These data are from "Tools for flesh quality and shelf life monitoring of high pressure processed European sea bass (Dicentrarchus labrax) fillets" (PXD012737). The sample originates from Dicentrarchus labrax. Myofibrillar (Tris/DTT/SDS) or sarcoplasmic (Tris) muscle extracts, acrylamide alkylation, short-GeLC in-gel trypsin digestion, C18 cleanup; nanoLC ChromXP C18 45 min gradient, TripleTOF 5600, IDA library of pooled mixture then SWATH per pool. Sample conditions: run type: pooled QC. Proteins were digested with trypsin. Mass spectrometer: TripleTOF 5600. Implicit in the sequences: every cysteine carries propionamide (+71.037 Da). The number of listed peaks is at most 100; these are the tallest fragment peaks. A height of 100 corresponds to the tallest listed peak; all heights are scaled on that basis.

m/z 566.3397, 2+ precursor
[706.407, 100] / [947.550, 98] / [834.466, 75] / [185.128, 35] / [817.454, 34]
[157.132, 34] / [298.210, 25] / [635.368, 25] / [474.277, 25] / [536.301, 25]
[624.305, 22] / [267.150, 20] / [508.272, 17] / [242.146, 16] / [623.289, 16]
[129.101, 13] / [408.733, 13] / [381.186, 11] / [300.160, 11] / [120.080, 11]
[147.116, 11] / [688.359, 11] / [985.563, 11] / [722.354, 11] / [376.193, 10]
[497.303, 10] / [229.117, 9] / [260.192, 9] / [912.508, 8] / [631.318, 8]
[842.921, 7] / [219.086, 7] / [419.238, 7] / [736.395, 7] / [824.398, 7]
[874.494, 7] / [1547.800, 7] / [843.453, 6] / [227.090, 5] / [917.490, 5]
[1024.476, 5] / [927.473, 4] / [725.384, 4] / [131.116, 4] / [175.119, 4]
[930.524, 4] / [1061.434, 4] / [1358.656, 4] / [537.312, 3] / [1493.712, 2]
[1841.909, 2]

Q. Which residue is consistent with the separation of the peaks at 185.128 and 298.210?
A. The gap comes to 113.082. The residue that fits is leucine or isoleucine (L/I), residue mass 113.084.

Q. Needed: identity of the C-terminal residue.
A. Lysine, i.e. K.

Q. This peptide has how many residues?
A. Number of residues: 10.

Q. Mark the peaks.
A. 260.192 (y2 +LK), 536.301 (y4 +EF), 635.368 (y5 +V), 706.407 (y6 +A), 834.466 (y7 +Q), 947.550 (y8 +L), 474.277 (y8++), 185.128 (b2 +AI), 298.210 (b3 +L), 497.303 (b5 +QA), 985.563 (b9), 129.101 (y1-H2O), 408.733 (y7-H2O++), 930.524 (y8-NH3), 157.132 (a2), 229.117 (internal VE), 242.146 (internal LQ), 120.080 (immonium F)

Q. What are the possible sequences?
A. AILQAVEFLK (confidence 0.99)

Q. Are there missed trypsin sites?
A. Missed sites: 0.

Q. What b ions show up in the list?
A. b2, b3, b5 and b9.